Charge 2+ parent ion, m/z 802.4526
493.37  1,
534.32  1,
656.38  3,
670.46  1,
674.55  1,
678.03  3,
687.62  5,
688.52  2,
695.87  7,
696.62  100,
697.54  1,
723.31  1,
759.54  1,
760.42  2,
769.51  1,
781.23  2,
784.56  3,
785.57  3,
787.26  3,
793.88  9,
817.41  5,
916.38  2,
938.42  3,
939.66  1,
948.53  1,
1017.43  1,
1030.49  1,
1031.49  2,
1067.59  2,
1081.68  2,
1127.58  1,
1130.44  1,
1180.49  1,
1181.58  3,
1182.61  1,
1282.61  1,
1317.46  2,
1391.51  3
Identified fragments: 938.42 is y_9, 1181.58 is y_11, 1391.51 is y_13, 696.62 is y_13 2+, 1182.61 is y_11 isotope
Peptide call: LVPINEGGTTELLNK(+6.02)
Conf.: 85%
Also possible: another sequence or form [15%]
Modified residues: a heavy SILAC label on K15 | Monoisotopic mass: 1602.8924 Da | Precursor mass error: -1.1 ppm | Matched intensity: 60% | Cleavages seen: 3 of 14 | Observed mass: 1602.891 Da | Stretches of unproven order: L1-V2, P3-I4, N5-E6, G7-K15

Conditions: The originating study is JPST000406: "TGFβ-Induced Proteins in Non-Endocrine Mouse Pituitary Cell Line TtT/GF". This one is from Mus musculus. Experimental condition: strain: TtT/GF; material: cultured cells; silac mix: vehicle (light) and SB431542 TGFβ receptor I inhibitor (heavy); fraction: fraction 4. Proteolytic enzyme: trypsin. Data acquired on LTQ Orbitrap. MS2 resolution: low (0.5 m/z tolerance).